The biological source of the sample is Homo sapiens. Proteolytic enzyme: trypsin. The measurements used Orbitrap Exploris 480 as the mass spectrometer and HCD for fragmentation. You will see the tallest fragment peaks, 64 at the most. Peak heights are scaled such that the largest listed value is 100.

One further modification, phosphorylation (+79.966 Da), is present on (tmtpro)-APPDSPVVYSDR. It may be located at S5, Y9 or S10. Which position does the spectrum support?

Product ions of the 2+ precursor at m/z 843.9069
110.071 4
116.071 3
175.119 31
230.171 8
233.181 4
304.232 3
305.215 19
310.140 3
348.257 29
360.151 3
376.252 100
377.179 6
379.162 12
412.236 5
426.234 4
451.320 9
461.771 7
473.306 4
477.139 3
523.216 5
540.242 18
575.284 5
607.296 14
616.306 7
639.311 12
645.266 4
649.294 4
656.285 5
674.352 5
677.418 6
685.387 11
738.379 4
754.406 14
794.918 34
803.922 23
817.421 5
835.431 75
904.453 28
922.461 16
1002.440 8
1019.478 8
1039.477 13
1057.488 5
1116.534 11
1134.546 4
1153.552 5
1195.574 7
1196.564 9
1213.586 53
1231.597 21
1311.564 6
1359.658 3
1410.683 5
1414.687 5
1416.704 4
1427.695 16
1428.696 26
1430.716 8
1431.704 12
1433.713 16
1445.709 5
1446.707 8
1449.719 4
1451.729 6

y4 at 540.242, y5 at 639.311 and y7 at 835.431 can be explained by S5 but not by Y9. The ions y4 at 540.242, y5 at 639.311 and y7 at 835.431 fit S5 and not S10. The modification sits at S5, so the peptide is (tmtpro)-APPDS(ph)PVVYSDR.

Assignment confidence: very high
Ions assigned:
mz,ion
175.119,y1
377.179,y3
540.242,y4
639.311,y5
738.379,y6
835.431,y7
1002.440,y8
1311.564,y11
656.285,y11²⁺
376.252,b1
473.306,b2
685.387,b4
360.151,y3-NH3
523.216,y4-NH3
817.421,y7-H2O
904.453,y8-H3PO4
1019.478,y9-H3PO4
1116.534,y10-H3PO4
1213.586,y11-H3PO4
607.296,y11-H3PO4²⁺
754.406,b5-H3PO4
348.257,a1
794.918,p-H3PO4²⁺
310.140,int(PPD)
477.139,int(PPDS(ph))
305.215,tag ion